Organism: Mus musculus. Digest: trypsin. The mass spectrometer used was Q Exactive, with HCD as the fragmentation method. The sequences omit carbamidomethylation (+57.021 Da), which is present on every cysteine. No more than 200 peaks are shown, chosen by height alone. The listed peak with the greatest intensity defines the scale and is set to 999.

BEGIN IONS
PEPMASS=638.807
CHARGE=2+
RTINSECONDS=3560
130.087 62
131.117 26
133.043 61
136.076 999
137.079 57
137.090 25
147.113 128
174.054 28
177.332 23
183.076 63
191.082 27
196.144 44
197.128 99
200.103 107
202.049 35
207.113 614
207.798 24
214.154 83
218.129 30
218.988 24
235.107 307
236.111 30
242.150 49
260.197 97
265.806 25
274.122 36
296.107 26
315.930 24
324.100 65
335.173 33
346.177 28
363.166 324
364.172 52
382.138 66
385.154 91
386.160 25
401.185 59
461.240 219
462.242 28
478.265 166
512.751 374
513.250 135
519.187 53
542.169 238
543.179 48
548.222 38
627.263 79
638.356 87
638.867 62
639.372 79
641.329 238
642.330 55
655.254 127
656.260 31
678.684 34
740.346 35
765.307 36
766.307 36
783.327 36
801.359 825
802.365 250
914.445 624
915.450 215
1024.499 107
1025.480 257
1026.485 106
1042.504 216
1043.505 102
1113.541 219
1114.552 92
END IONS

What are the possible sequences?
1) YAQICYW[Dioxidation]IK, 90%

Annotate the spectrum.
136.076 is imm(Y), 801.359 is y5, 914.445 is y6, 207.113 is a2, 363.166 is b3, 235.107 is b2, 1025.480 is y7-NH3, 802.365 is y5 iso1, 641.329 is y4, 542.169 is CYW[Dioxidation] internal, 461.240 is y3-NH3, 1113.541 is y8, 1042.504 is y7, 915.450 is y6 iso1, 478.265 is y3, 147.113 is y1, 655.254 is ICYW[Dioxidation] internal, 200.103 is AQ internal, 1026.485 is y7-NH3 iso1, 1043.505 is y7 iso1, 260.197 is y2, 1114.552 is y8 iso1, 214.154 is QI-CO internal, 382.138 is YW[Dioxidation] internal, 324.100 is CY internal, 130.087 is y1-NH3, 133.043 is imm(C(cam)), 401.185 is y5++, 137.079 is imm(Y) iso1, 642.330 is y4 iso1, 364.172 is b3 iso1, 242.150 is QI internal, 274.122 is IC internal, 335.173 is a3, 656.260 is ICYW[Dioxidation] internal iso1, 236.111 is b2 iso1, 462.242 is y3-NH3 iso1, 296.107 is CY-CO internal

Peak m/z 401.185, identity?
m/z 401.185 is due to y5++, that is, the last 5 residues (CYWIK), charge 2+.